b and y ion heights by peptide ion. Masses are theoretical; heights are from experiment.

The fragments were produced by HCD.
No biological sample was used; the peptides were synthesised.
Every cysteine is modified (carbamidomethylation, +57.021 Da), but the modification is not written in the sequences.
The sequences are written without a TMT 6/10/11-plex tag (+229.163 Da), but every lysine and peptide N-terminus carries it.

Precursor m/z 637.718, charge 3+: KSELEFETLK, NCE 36
{294.2177, 5.0} b1 2+
{337.7337, 3.0} b2 2+
{376.2757, 43.0} y1
{402.2550, 54.0} b3 2+
{458.7970, 22.0} b4 2+
{489.3598, 25.0} y2
{523.3184, 100.0} b5 2+
{587.4281, 3.0} b1
{590.4075, 49.0} y3
{596.8525, 39.0} b6 2+
{661.3738, 63.0} b7 2+
{674.4601, 1.0} b2
{711.8976, 32.0} b8 2+
{719.4501, 27.0} y4
{768.4397, 8.0} b9 2+
{803.5027, 6.0} b3
{866.5185, 27.0} y5
{916.5868, 5.0} b4
{995.5611, 11.0} y6
{1045.6294, 16.0} b5
{1108.6451, 7.0} y7
{1192.6978, 3.0} b6
{1237.6877, 1.0} y8
{1321.7404, 6.0} b7
{1324.7197, 5.0} y9
{1422.7881, 3.0} b8

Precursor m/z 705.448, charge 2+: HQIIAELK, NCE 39
{367.2291, 72.0} b1
{376.2757, 72.0} y1
{489.3598, 40.0} y2
{495.2877, 100.0} b2
{608.3718, 57.0} b3
{618.4024, 26.0} y3
{689.4395, 48.0} y4
{721.4558, 32.0} b4
{792.4929, 20.0} b5
{802.5236, 43.0} y5
{915.6076, 23.0} y6
{921.5355, 20.0} b6
{1034.6196, 10.0} b7
{1043.6663, 22.0} y7

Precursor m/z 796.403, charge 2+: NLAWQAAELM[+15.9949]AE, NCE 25
{148.0604, 2.2} y1
{219.0975, 13.0} y2
{344.2131, 2.2} b1
{366.1329, 78.2} y3
{479.2170, 39.1} y4
{528.3343, 30.4} b3
{608.2596, 8.7} y5
{679.2967, 8.7} y6
{714.4136, 34.8} b4
{750.3339, 6.5} y7
{842.4722, 63.0} b5
{878.3924, 4.3} y8
{913.5093, 60.8} b6
{984.5464, 63.0} b7
{1064.4717, 4.3} y9
{1113.5890, 100.0} b8
{1226.6731, 47.8} b9
{1373.7085, 8.7} b10

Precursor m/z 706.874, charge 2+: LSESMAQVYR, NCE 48
{175.1190, 100.0} y1
{338.1823, 23.0} y2
{343.2543, 45.0} b1
{384.1971, 2.0} y6 2+
{430.2863, 22.0} b2
{437.2507, 9.0} y3
{559.3289, 40.0} b3
{565.3093, 5.0} y4
{636.3464, 7.0} y5
{646.3609, 93.0} b4
{767.3868, 3.0} y6
{777.4014, 50.0} b5
{848.4385, 28.0} b6
{854.4189, 11.0} y7
{976.4971, 9.0} b7
{983.4615, 3.0} y8
{1070.4935, 6.0} y9

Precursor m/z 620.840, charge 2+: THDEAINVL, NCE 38
{132.1019, 1.0} y1
{231.1703, 3.0} y2
{331.2179, 2.0} b1
{356.6768, 50.0} b4 2+
{392.1954, 100.0} b5 2+
{448.7374, 8.0} b6 2+
{468.2768, 5.0} b2
{505.7589, 13.0} b7 2+
{555.2931, 3.0} b8 2+
{583.3038, 10.0} b3
{712.3463, 12.0} b4
{783.3834, 28.0} b5
{896.4675, 7.0} b6
{1010.5104, 6.0} b7

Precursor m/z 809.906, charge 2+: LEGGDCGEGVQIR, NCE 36
{175.1190, 95.0} y1
{288.2030, 16.0} y2
{343.2543, 79.0} b1
{416.2616, 12.0} y3
{472.2969, 66.0} b2
{515.3300, 6.0} y4
{529.3184, 14.0} b3
{572.3515, 73.0} y5
{586.3398, 11.0} b4
{701.3668, 74.0} b5
{758.4155, 15.0} y7
{861.3974, 16.0} b6
{918.4462, 100.0} y8
{1033.4731, 5.0} y9
{1047.4614, 24.0} b8
{1090.4946, 7.0} y10
{1104.4829, 44.0} b9
{1147.5160, 41.0} y11
{1203.5513, 19.0} b10
{1276.5586, 32.0} y12
{1331.6099, 13.0} b11
{1444.6940, 12.0} b12

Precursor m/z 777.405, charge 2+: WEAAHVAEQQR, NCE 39
{175.1190, 73.8} y1
{303.1775, 12.3} y2
{412.7163, 76.9} b5 2+
{416.2495, 40.0} b1
{431.2361, 47.7} y3
{462.2505, 18.5} b6 2+
{497.7690, 15.4} b7 2+
{545.2921, 63.1} b2
{560.2787, 9.2} y4
{562.2903, 20.0} b8 2+
{616.3292, 56.9} b3
{626.3196, 13.8} b9 2+
{631.3158, 30.8} y5
{687.3663, 100.0} b4
{730.3842, 21.5} y6
{824.4252, 53.9} b5
{867.4431, 32.3} y7
{923.4937, 20.0} b6
{938.4802, 16.9} y8
{994.5308, 13.8} b7
{1009.5174, 44.6} y9
{1138.5599, 27.7} y10
{1379.6906, 10.8} b10

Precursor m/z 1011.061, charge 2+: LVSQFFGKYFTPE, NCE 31
{245.1132, 27.0} y2
{343.2543, 36.0} b1
{346.1609, 7.0} y3
{442.3227, 30.0} b2
{529.3547, 13.0} b3
{657.4133, 12.0} b4
{683.4184, 26.0} b8 2+
{764.9500, 29.0} b9 2+
{804.4817, 13.0} b5
{838.4843, 48.0} b10 2+
{889.0081, 100.0} b11 2+
{951.5501, 9.0} b6
{1008.5716, 3.0} b7
{1013.5505, 3.0} y6
{1070.5720, 7.0} y7
{1217.6404, 6.0} y8
{1364.7089, 5.0} y9
{1579.7994, 5.0} y11
{1678.8678, 3.0} y12

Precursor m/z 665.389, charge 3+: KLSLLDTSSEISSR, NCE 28
{175.1190, 13.0} y1
{294.2177, 7.0} b1 2+
{349.1830, 5.0} y3
{350.7597, 12.0} b2 2+
{394.2757, 33.0} b3 2+
{450.8178, 37.0} b4 2+
{462.2671, 23.0} y4
{507.3598, 35.0} b5 2+
{564.8733, 100.0} b6 2+
{587.4281, 3.0} b1
{591.3097, 5.0} y5
{615.3971, 10.0} b7 2+
{658.9131, 14.0} b8 2+
{678.3417, 10.0} y6
{702.4291, 8.0} b9 2+
{765.3737, 12.0} y7
{766.9504, 26.0} b10 2+
{823.4925, 5.0} b11 2+
{866.4214, 31.0} y8
{867.0085, 5.0} b12 2+
{900.6282, 4.0} b4
{910.5245, 9.0} b13 2+
{981.4484, 20.0} y9
{1094.5323, 8.0} y10

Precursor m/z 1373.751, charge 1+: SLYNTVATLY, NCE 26
{317.2022, 4.0} b1
{430.2863, 11.0} b2
{593.3496, 20.0} b3
{707.3926, 23.0} b4
{808.4402, 50.0} b5
{907.5087, 100.0} b6
{978.5458, 97.0} b7
{1079.5934, 93.0} b8
{1192.6775, 70.0} b9

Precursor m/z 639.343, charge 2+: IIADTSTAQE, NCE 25
{148.0604, 15.6} y1
{276.1190, 100.0} y2
{343.2543, 6.2} b1
{347.1561, 20.3} y3
{448.2038, 6.2} y4
{456.3383, 7.8} b2
{527.3754, 7.8} b3
{535.2358, 3.1} y5
{642.4024, 28.1} b4
{743.4501, 28.1} b5
{830.4821, 50.0} b6
{931.5298, 59.4} b7
{1002.5669, 82.8} b8
{1130.6255, 6.2} b9

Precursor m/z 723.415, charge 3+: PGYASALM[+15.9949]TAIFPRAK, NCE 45
{327.2230, 2.0} b1
{350.7370, 13.0} y4 2+
{376.2757, 74.0} y1
{384.2444, 37.0} b2
{424.2712, 7.0} y5 2+
{447.3128, 48.0} y2
{480.8132, 4.0} y6 2+
{516.3318, 53.0} y7 2+
{547.3077, 51.0} b3
{566.8557, 10.0} y8 2+
{603.4139, 3.0} y3
{618.3448, 44.0} b4
{700.4667, 32.0} y4
{705.3769, 66.0} b5
{732.4339, 4.0} y11 2+
{776.4140, 100.0} b6
{847.5352, 21.0} y5
{889.4981, 48.0} b7
{960.6192, 16.0} y6
{1031.6564, 24.0} y7
{1132.7040, 23.0} y8

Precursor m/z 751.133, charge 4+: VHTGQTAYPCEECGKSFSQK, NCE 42
{233.6524, 12.1} b2 2+
{284.1762, 18.2} b3 2+
{312.6870, 27.3} b4 2+
{329.2386, 54.5} b1
{376.2757, 54.5} y1
{376.7163, 100.0} b5 2+
{413.2370, 15.1} y5 2+
{427.2401, 54.5} b6 2+
{462.7587, 33.3} b7 2+
{466.2975, 81.8} b2
{504.3343, 18.2} y2
{567.3452, 27.3} b3
{591.3663, 39.4} y3
{591.8660, 3.0} y6 2+
{620.3767, 24.2} y7 2+
{624.3667, 54.5} b4
{638.9866, 3.0} y12 3+
{700.3920, 36.4} y8 2+
{738.4348, 15.1} y4
{752.4252, 27.3} b5
{764.9133, 21.2} y9 2+
{825.4668, 30.3} y5
{829.4346, 27.3} y10 2+
{833.3997, 3.0} b18 3+
{853.4730, 18.2} b6
{909.4500, 21.2} y11 2+
{924.5101, 21.2} b7
{957.9763, 66.7} y12 2+
{1039.5081, 6.1} y13 2+
{1087.5734, 6.1} b8